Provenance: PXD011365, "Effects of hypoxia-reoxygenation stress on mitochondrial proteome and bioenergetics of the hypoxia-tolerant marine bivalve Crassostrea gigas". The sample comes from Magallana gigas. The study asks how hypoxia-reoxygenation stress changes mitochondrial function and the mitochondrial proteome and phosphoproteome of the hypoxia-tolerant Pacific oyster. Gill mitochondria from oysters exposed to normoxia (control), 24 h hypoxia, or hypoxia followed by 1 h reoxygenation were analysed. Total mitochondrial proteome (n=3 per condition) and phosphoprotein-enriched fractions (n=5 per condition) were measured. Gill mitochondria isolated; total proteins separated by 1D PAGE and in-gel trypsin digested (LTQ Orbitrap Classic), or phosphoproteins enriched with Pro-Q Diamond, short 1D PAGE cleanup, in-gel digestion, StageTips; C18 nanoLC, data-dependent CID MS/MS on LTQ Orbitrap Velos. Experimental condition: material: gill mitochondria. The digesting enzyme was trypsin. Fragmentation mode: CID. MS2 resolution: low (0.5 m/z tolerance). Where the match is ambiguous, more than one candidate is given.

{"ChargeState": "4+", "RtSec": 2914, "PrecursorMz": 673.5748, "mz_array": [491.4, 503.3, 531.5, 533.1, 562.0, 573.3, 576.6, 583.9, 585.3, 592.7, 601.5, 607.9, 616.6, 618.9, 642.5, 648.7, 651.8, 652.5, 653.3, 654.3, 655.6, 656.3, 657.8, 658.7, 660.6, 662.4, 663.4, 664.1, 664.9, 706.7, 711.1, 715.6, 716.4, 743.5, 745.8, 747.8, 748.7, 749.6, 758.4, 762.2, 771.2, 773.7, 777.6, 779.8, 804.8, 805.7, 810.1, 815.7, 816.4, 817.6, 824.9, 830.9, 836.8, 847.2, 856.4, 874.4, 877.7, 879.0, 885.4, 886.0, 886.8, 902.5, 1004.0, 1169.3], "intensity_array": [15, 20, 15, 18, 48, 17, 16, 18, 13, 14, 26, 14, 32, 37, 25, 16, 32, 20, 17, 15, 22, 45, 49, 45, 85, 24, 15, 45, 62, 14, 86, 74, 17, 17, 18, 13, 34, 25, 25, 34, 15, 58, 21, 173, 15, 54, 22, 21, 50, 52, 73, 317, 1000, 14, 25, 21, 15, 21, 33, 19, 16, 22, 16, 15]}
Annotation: 902.5 [y8] | 779.8 [y21+++] | 836.8 [y23+++ +GN] | 816.4 [b8-H2O]
Leading candidate: ALGNPDHEFTSYGTGNKDTLDTIPK 0.99
PTMs: none | Calculated monoisotopic mass: 2690.2824 Da | Error: -4.6 ppm | Share of listed intensity explained: 38% | From protein: Insulin-degrading enzyme (CGI_10018507, K1R5G5) | Position in protein: 141-165 | Species: Magallana gigas | Neutral mass: 2690.270 Da | Stretches of unproven order: A1-L2, G3-N4, P5-K17, D18-K25